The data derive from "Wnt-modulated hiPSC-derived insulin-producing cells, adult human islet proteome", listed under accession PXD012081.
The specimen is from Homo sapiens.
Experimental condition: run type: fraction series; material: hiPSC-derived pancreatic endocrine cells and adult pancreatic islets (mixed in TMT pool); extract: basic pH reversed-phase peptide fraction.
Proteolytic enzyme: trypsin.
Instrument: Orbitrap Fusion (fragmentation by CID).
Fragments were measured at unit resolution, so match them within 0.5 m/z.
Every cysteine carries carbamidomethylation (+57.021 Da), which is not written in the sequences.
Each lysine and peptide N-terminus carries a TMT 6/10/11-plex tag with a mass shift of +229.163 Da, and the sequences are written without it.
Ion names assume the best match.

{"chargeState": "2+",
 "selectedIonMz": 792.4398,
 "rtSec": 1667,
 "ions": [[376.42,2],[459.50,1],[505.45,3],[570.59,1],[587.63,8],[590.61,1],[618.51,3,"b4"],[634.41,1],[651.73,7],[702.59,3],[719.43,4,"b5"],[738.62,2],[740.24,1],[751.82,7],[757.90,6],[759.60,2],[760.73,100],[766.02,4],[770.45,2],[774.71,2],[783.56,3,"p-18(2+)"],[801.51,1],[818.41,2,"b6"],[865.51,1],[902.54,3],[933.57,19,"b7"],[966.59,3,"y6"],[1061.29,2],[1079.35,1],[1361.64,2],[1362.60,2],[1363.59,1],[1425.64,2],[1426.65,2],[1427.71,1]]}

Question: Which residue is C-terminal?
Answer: Lysine (K)

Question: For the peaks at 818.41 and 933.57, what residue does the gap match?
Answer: The peaks are 115.16 apart, matching aspartate (D) with residue mass 115.03.

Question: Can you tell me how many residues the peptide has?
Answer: Residue count: 10.

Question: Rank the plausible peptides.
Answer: SSTITVDQM(+15.99)K
Confidence: 0.99

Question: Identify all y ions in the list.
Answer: y6.

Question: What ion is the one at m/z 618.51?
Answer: At m/z 618.51 the ion is b4, which denotes the first 4 residues (SSTI), charge 1+.

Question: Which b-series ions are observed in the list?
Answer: b4, b5, b6 and b7.

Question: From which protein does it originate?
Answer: Programmed cell death protein 4 (PDCD4, Q53EL6), residues 393 to 402.